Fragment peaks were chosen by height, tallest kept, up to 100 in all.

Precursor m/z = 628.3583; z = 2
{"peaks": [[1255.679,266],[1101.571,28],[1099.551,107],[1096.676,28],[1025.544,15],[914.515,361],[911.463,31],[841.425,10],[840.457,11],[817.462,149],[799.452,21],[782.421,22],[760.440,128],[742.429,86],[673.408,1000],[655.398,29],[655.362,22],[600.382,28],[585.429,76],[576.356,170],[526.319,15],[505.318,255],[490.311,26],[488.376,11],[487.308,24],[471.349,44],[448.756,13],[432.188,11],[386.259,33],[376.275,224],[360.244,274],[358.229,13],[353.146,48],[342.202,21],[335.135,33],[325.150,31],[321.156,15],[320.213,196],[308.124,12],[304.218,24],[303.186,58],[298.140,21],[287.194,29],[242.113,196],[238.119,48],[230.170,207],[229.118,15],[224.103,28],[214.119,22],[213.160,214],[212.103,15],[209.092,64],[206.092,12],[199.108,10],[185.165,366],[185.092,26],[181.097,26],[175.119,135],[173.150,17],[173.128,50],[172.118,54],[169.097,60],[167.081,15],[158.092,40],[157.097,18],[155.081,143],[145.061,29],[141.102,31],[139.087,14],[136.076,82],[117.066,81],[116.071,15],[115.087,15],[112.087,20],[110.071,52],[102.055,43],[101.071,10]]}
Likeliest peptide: LVEPGSPAEK(tmt) 99%
Mods: a TMT 6/10/11-plex tag on K10
Mass error: -0.2 ppm
Share of listed intensity explained: 64%
Bonds covered: 8 of 9
Protein's organism: Homo sapiens
Neutral mass: 1254.702 Da
Assignments: Imm-E (102.055), internal-GS-CO (117.066), internal-PA-CO (141.102), internal-GS (145.061), internal-PG (155.081), internal-SP-CO (157.097), internal-SP-H2O (167.081), internal-PA (169.097), internal-SP (185.092), a2+ (185.165), b2+ (213.160), internal-PGS-H2O (224.103), internal-VE (229.118), cleaved tag (230.170), internal-PGS (242.113), internal-PAE (298.140), b3+ (342.202), y1+ (376.275), y7-H2O++ (448.756), y2-H2O+ (487.308), y2+ (505.318), y3+ (576.356), y4-H2O+ (655.398), y4+ (673.408), y5-H2O+ (742.429), y5+ (760.440), y6-H2O+ (799.452), y6+ (817.462), y7+ (914.515), y8-H2O+ (1025.544)

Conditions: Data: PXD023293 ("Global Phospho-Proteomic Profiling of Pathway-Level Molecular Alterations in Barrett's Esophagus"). In terms of species, the sample is from Homo sapiens. Experimental condition: material: esophageal biopsy; multiplexed: Barrett's esophagus, paired adjacent normal and non-Barrett's control biopsies. Digest: trypsin. MS used: Q Exactive HF-X. The peak lists were processed by MaxQuant, which moves fragments of known charge to their 1+ m/z.